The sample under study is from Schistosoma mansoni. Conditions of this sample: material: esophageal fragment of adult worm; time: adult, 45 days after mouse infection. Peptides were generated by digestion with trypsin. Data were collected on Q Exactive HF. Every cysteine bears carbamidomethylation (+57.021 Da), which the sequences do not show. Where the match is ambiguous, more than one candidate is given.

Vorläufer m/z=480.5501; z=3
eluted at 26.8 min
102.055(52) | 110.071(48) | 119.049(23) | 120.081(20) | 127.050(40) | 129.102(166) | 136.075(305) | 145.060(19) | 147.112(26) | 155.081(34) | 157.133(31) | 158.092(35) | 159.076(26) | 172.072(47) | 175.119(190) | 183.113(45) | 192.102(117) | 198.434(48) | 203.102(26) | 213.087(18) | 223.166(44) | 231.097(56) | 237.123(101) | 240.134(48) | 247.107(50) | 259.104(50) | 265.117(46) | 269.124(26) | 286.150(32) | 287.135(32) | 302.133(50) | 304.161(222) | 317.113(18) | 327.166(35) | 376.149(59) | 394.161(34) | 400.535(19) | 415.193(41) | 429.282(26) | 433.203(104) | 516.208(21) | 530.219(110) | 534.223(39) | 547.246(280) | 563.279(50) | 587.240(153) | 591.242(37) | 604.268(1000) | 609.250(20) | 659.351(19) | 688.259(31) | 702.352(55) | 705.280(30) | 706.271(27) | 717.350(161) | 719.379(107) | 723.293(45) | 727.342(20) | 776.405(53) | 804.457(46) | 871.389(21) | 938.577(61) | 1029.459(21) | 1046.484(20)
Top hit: YTEASGNLGNEER
Estimated probability: 99%
Also possible: none
Mods: none
Elemental formula: C58H90N18O25
Cleavages seen: 9 of 12
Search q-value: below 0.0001
Neutral mass: 1438.628 Da
Explained peaks:
102.055(52) <immonium E> | 110.071(48) <?> | 119.049(23) <?> | 120.081(20) <?> | 127.050(40) <int SG-H2O> | 129.102(166) <?> | 136.075(305) <immonium Y> | 145.060(19) <int SG> | 147.112(26) <?> | 155.081(34) <?> | 157.133(31) <?> | 158.092(35) <y1-NH3> | 159.076(26) <int AS> | 172.072(47) <int GN> | 175.119(190) <y1> | 183.113(45) <?> | 192.102(117) <?> | 198.434(48) <?> | 203.102(26) <int TE-CO> | 213.087(18) <int TE-H2O> | 223.166(44) <?> | 231.097(56) <int TE> | 237.123(101) <a2> | 240.134(48) <?> | 247.107(50) <b2-H2O> | 259.104(50) <int SGN> | 265.117(46) <b2> | 269.124(26) <?> | 286.150(32) <y2-H2O> | 287.135(32) <y2-NH3> | 302.133(50) <int TEA> | 304.161(222) <y2> | 317.113(18) <?> | 327.166(35) <?> | 376.149(59) <b3-H2O> | 394.161(34) <b3> | 400.535(19) <?> | 415.193(41) <y3-H2O> | 429.282(26) <?> | 433.203(104) <y3> | 516.208(21) <?> | 530.219(110) <y4-NH3> | 534.223(39) <b5-H2O> | 547.246(280) <y4> | 563.279(50) <?> | 587.240(153) <y5-NH3> | 591.242(37) <b6-H2O> | 604.268(1000) <y5> | 609.250(20) <b6> | 659.351(19) <?> | 688.259(31) <?> | 702.352(55) <?> | 705.280(30) <b7-H2O> | 706.271(27) <b7-NH3> | 717.350(161) <y6> | 719.379(107) <?> | 723.293(45) <b7> | 727.342(20) <?> | 776.405(53) <?> | 804.457(46) <?> | 871.389(21) <y8-NH3> | 938.577(61) <?> | 1029.459(21) <y10-NH3> | 1046.484(20) <y10>